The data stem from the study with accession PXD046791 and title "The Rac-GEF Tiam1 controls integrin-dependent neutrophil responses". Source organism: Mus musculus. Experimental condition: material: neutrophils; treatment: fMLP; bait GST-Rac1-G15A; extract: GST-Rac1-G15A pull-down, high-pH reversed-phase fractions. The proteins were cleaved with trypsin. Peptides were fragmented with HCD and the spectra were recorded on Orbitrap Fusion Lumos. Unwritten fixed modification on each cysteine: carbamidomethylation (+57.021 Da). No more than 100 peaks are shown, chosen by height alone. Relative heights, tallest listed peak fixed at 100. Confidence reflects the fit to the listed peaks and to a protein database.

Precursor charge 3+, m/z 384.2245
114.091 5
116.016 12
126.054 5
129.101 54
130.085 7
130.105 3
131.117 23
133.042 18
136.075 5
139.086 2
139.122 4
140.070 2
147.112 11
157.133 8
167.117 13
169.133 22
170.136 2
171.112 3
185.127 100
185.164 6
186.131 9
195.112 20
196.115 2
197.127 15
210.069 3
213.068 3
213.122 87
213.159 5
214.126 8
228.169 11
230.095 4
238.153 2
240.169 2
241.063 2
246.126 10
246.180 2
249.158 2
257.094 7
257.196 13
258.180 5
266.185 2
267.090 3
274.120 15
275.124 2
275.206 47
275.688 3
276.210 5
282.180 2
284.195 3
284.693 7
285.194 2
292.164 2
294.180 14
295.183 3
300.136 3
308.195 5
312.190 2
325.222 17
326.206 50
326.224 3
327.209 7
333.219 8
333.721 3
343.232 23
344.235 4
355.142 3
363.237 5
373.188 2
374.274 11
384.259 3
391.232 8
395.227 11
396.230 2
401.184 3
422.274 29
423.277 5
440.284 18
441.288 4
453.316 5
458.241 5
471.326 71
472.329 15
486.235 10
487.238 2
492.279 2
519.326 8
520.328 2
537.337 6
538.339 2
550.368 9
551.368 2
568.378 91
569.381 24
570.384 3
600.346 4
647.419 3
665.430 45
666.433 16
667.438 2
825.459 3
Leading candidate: (+42.01)-AVLCPPPVKK (prob. 90%)
PTMs: acetylation on the N-terminus
Formula: C53H91N13O13S
Explained intensity: 81%
Neutral mass: 1149.652 Da
Stretches of unproven order: A1-V2
Assigned peaks:
- 129.101: y(1)-18
- 130.085: y(1)-17
- 130.105: y(1)-18+i
- 133.042: Imm-C(cam)
- 147.112: y(1)
- 169.133: PV-28 internal
- 170.136: PV-28 internal+i
- 185.127: a(2)
- 185.164: VL-28 internal
- 186.131: a(2)+i
- 195.112: b(2)-18
- 196.115: b(2)-18+i
- 197.127: PV internal
- 213.122: b(2)
- 213.159: VL internal
- 214.126: b(2)+i
- 228.169: VK internal
- 246.126: LC-28 internal
- 257.196: y(2)-18
- 258.180: y(2)-17
- 274.120: LC internal
- 275.124: LC internal+i
- 275.206: y(2)
- 276.210: y(2)+i
- 284.693: y(5)(2+)
- 285.194: y(5)(2+)+i
- 292.164: PPP internal
- 294.180: PPV internal
- 295.183: PPV internal+i
- 308.195: b(3)-18
- 325.222: PVK internal
- 326.206: b(3)
- 326.224: PVK internal+i
- 327.209: b(3)+i
- 333.219: y(6)(2+)
- 333.721: y(6)(2+)+i
- 355.142: CPP internal
- 373.188: VLC internal
- 374.274: y(3)
- 391.232: PPPV internal
- 422.274: PPVK internal
- 423.277: PPVK internal+i
- 453.316: y(4)-18
- 458.241: a(4)
- 471.326: y(4)
- 472.329: y(4)+i
- 486.235: b(4)
- 487.238: b(4)+i
- 519.326: PPPVK internal
- 520.328: PPPVK internal+i
- 568.378: y(5)
- 569.381: y(5)+i
- 570.384: y(5)+2i
- 665.430: y(6)
- 666.433: y(6)+i
- 667.438: y(6)+2i
- 825.459: y(7)